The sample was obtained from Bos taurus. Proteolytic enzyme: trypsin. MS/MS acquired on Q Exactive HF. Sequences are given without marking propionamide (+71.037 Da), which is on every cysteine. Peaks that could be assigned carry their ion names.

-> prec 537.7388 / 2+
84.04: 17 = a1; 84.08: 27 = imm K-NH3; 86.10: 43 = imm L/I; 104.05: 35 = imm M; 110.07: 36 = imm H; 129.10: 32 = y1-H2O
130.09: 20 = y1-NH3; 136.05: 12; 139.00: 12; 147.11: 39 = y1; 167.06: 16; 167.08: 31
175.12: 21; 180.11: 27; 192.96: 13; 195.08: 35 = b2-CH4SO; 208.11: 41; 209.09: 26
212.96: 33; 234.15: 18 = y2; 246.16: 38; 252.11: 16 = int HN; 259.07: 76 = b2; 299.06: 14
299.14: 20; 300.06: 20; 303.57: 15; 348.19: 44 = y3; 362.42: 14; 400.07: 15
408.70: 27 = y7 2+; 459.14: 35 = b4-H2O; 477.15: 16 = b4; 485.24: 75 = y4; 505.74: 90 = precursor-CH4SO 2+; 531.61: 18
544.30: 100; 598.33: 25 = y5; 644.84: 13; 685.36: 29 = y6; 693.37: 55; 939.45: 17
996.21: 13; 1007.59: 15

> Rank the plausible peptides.
[Gln->pyro-Glu]-QM[Oxidation]MSIHNSK, fairly confident

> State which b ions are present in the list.
b2 and b4.

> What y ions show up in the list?
y1, y2, y3, y4, y5, y6 and y7.

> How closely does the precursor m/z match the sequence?
By calculation the m/z is 537.7390, which means an error of -0.3 ppm.

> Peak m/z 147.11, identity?
The ion y1 accounts for m/z 147.11: the last residue (K), charge 1+.